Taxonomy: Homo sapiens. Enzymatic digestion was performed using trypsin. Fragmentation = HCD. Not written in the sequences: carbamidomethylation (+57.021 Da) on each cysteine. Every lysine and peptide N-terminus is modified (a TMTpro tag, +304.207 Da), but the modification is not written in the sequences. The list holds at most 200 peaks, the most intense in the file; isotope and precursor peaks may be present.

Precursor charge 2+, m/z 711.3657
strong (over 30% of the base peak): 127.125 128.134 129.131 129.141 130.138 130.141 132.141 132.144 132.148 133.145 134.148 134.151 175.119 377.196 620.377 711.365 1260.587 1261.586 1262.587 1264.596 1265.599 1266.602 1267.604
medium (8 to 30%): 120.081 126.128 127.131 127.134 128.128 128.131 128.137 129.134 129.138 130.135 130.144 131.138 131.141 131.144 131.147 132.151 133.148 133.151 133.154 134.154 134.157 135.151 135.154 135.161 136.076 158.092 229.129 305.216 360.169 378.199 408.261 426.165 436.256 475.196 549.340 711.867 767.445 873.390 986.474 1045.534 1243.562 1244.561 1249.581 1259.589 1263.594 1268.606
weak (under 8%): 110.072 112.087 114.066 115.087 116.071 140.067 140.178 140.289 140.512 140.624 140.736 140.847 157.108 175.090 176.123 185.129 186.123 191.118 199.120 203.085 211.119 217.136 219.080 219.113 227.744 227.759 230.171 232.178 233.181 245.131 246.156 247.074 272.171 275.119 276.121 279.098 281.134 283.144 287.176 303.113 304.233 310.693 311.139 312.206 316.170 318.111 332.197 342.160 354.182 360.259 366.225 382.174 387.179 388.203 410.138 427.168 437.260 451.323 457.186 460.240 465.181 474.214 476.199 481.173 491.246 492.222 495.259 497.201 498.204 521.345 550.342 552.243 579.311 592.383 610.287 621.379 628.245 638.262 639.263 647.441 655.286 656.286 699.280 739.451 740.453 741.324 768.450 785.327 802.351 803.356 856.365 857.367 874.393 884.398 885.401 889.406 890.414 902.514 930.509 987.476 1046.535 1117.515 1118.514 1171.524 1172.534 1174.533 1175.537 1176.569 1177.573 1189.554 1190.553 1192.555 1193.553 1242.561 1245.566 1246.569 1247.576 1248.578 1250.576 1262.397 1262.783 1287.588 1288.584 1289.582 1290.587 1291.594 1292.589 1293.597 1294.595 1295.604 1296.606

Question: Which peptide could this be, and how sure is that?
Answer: {"MIAFYDMAR": "confident, 99%"}

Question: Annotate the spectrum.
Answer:
| m/z | ion |
|---|---|
| 175.119 | y1 |
| 246.156 | y2 |
| 377.196 | y3 |
| 492.222 | y4 |
| 655.286 | y5 |
| 802.351 | y6 |
| 873.390 | y7 |
| 986.474 | y8 |
| 436.256 | b1 |
| 549.340 | b2 |
| 620.377 | b3 |
| 767.445 | b4 |
| 930.509 | b5 |
| 1045.534 | b6 |
| 1176.569 | b7 |
| 157.108 | y1-H2O |
| 158.092 | y1-NH3 |
| 229.129 | y2-NH3 |
| 360.169 | y3-NH3 |
| 474.214 | y4-H2O |
| 475.196 | y4-NH3 |
| 638.262 | y5-NH3 |
| 785.327 | y6-NH3 |
| 856.365 | y7-NH3 |
| 408.261 | a1 |
| 521.345 | a2 |
| 592.383 | a3 |
| 739.451 | a4 |
| 902.514 | a5 |
| 711.365 | parent^2 |
| 175.090 | internal MA-CO |
| 185.129 | internal IA |
| 191.118 | internal AF-CO |
| 203.085 | internal MA |
| 219.080 | internal DM-CO |
| 219.113 | internal AF |
| 247.074 | internal DM |
| 279.098 | internal YD |
| 283.144 | internal FY-CO |
| 311.139 | internal FY |
| 318.111 | internal DMA |
| 332.197 | internal IAF |
| 382.174 | internal AFY |
| 410.138 | internal YDM |
| 426.165 | internal FYD |
| 481.173 | internal YDMA |
| 495.259 | internal IAFY |
| 497.201 | internal AFYD |
| 112.087 | imm R-NH3 |
| 120.081 | imm F |
| 136.076 | imm Y |
| 305.216 | tag ion |
| 126.128 | reporter |
| 127.125 | reporter |
| 127.131 | reporter |
| 127.134 | reporter |
| 128.128 | reporter |
| 128.131 | reporter |
| 128.134 | reporter |
| 128.137 | reporter |
| 129.131 | reporter |
| 129.134 | reporter |
| 129.138 | reporter |
| 129.141 | reporter |
| 130.135 | reporter |
| 130.138 | reporter |
| 130.141 | reporter |
| 130.144 | reporter |
| 131.138 | reporter |
| 131.141 | reporter |
| 131.144 | reporter |
| 131.147 | reporter |
| 132.141 | reporter |
| 132.144 | reporter |
| 132.148 | reporter |
| 132.151 | reporter |
| 133.145 | reporter |
| 133.148 | reporter |
| 133.151 | reporter |
| 133.154 | reporter |
| 134.148 | reporter |
| 134.151 | reporter |
| 134.154 | reporter |
| 134.157 | reporter |
| 135.151 | reporter |
| 135.154 | reporter |
| 135.161 | reporter |
| 176.123 | y1 M+1 |
| 378.199 | y3 M+1 |
| 427.168 | internal FYD M+1 |
| 437.260 | b1 M+1 |
| 476.199 | y4-NH3 M+1 |
| 498.204 | internal AFYD M+1 |
| 550.342 | b2 M+1 |
| 621.379 | b3 M+1 |
| 639.263 | y5-NH3 M+1 |
| 656.286 | y5 M+1 |
| 711.867 | parent^2 M+1 |
| 740.453 | a4 M+1 |
| 768.450 | b4 M+1 |
| 803.356 | y6 M+1 |
| 857.367 | y7-NH3 M+1 |
| 874.393 | y7 M+1 |
| 987.476 | y8 M+1 |
| 1046.535 | b6 M+1 |
| 1177.573 | b7 M+1 |

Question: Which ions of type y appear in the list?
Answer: y1, y2, y3, y4, y5, y6, y7 and y8.

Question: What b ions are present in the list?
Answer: b1, b2, b3, b4, b5, b6 and b7.

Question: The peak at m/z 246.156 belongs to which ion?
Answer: mz=246.156; ion=y2; description=the last 2 residues (AR), charge 1+

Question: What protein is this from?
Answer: V-type proton ATPase catalytic subunit A (ATP6V1A, P38606), residues 544 to 552.